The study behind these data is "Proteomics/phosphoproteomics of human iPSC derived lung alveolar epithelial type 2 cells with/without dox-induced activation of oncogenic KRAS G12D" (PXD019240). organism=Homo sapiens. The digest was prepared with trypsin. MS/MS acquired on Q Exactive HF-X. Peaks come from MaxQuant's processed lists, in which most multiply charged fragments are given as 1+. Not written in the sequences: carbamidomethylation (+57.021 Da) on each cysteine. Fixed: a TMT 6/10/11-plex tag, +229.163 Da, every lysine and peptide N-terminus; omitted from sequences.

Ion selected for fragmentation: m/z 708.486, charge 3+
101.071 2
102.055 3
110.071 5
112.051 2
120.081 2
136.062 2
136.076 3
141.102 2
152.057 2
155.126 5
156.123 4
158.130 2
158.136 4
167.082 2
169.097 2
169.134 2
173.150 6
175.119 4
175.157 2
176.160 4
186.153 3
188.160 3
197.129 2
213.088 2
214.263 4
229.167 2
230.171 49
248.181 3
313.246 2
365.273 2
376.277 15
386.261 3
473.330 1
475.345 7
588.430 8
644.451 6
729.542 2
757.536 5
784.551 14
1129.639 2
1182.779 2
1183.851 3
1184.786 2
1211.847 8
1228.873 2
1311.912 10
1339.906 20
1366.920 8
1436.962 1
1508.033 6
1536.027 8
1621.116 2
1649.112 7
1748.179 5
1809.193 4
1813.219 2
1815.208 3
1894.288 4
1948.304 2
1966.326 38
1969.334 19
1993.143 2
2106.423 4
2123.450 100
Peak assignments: 2123.450 p; 230.171 intact tag; 1339.906 b6; 376.277 y1; 784.551 y5; 1311.912 a6; 588.430 y3; 1211.847 b5; 1536.027 b8; 1366.920 y8; 475.345 y2; 1649.112 b9; 1508.033 a8; 644.451 b2; 757.536 b3; 1748.179 b10; 1183.851 a5; 729.542 a3; 101.071 immonium Q; 1621.116 a9; 1436.962 b7
Likeliest peptide: GKLPKQPVIVK - 0.99
Elemental formula: C89[13C]16H183N19[15N]4O21
Bonds covered: 8 of 10
Taxon: Homo sapiens
Residues the ladder does not order: G1-K2, P4-K5